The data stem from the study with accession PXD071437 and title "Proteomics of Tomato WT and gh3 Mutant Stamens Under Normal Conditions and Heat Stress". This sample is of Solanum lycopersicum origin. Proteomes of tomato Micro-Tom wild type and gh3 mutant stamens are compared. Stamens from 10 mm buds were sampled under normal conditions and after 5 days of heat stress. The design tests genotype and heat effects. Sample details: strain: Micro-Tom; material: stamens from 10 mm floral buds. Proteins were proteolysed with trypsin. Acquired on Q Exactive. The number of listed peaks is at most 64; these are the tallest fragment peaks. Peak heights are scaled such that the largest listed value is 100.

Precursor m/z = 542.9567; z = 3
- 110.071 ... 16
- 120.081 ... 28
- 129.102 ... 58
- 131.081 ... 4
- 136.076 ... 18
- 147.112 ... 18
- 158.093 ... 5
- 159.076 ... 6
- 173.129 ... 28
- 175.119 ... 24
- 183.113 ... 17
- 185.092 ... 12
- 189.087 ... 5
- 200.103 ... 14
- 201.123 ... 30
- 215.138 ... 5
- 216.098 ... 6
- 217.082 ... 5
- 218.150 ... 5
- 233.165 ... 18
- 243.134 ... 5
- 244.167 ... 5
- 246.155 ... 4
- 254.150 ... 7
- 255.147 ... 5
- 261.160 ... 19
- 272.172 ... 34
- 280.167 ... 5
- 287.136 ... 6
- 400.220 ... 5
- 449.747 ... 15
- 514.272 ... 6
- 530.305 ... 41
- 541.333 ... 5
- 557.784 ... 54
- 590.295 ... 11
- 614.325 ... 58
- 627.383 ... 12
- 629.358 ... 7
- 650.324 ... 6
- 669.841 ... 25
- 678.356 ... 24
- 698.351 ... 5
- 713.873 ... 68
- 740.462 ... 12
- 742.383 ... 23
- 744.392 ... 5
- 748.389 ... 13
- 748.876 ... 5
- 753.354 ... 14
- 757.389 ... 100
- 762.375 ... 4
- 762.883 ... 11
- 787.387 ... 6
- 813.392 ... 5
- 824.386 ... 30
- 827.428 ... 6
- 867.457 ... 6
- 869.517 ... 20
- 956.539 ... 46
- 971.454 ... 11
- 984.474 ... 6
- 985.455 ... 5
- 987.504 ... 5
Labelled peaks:
- y1 +R, 175.12
- y2 +A, 246.16
- y5 +LGN, 530.31
- y7 +PD, 742.38
- y8^2 +R, 449.75
- y9^2 +E, 514.27
- y10^2 +S, 557.78
- y11^2 +I, 614.33
- y12^2 +Q, 678.36
- y13^2 +A, 713.87
- y14^2 +S, 757.39
- b2 +LS, 201.12
- b4 +AQ, 400.22
- y1-NH3, 158.09
- y12-NH3^2, 669.84
- y14-H2O^2, 748.39
- y14-NH3^2, 748.88
- b2-H2O, 183.11
- b3-H2O, 254.15
- a2, 173.13
- a3, 244.17
- internal-SA-CO, 131.08
- internal-SA, 159.08
- internal-SE-CO, 189.09
- internal-AQ, 200.10
- internal-SE, 217.08
- internal-SAQ, 287.14
Best match: LSAQISERPDLGNAR (0.99)
Mods: none
Molecular formula: C67H115N23O24
Calculated mass: 1625.8485 Da
Error: -0.2 ppm
Explained intensity: 55%
Bond coverage: 11 of 14
Taxon: Solanum lycopersicum
Neutral mass: 1625.848 Da
Residues the ladder does not order: P9-D10, L11-N13